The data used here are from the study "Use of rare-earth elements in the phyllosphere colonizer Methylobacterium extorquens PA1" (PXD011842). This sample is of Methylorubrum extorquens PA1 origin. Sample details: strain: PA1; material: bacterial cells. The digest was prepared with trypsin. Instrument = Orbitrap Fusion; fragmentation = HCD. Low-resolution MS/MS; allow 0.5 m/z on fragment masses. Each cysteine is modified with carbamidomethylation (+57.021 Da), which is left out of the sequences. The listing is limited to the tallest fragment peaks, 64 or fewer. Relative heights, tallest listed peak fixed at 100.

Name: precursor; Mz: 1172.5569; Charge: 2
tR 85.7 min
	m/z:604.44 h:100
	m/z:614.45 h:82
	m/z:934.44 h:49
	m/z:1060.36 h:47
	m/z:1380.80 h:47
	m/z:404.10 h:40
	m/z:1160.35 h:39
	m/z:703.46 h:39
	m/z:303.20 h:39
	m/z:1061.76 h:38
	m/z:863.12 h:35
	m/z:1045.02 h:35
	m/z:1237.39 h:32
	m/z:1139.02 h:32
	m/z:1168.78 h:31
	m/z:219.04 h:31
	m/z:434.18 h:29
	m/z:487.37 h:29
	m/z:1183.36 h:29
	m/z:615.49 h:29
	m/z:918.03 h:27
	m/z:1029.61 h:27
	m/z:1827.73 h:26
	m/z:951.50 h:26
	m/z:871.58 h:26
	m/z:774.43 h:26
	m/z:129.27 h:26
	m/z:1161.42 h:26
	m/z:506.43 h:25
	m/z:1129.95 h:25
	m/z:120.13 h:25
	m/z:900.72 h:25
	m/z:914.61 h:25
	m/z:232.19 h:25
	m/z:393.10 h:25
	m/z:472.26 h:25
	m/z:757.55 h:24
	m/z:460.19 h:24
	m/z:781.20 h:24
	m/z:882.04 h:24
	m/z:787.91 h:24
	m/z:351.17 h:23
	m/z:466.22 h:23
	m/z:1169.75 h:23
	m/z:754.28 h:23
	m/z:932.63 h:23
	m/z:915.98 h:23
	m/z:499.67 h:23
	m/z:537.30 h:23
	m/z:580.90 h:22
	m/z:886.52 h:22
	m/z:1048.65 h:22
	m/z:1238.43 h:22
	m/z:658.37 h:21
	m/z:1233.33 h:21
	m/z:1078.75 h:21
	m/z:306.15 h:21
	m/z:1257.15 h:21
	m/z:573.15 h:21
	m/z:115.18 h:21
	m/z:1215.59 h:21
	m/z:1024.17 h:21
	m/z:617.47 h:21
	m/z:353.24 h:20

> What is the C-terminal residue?
That is arginine (R).

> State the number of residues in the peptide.
23 residues in total.

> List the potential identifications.
FAGQITGCEGYVESAAVGLMAGR, probability 99%

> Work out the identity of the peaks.
| m/z | ion |
|---|---|
| 604.44 | y6 |
| 1380.80 | y14 |
| 404.10 | b4 |
| 1160.35 | y12 |
| 703.46 | y7 |
| 303.20 | y3 |
| 1061.76 | y11 |
| 219.04 | b2 |
| 434.18 | y4 |
| 1827.73 | y18 |
| 774.43 | y8 |
| 1161.42 | y12+i |
| 914.61 | y18²⁺ or y10-H2O |
| 232.19 | y2 |
| 932.63 | y10 |
| 580.90 | y12²⁺ |
| 658.37 | b7-NH3 |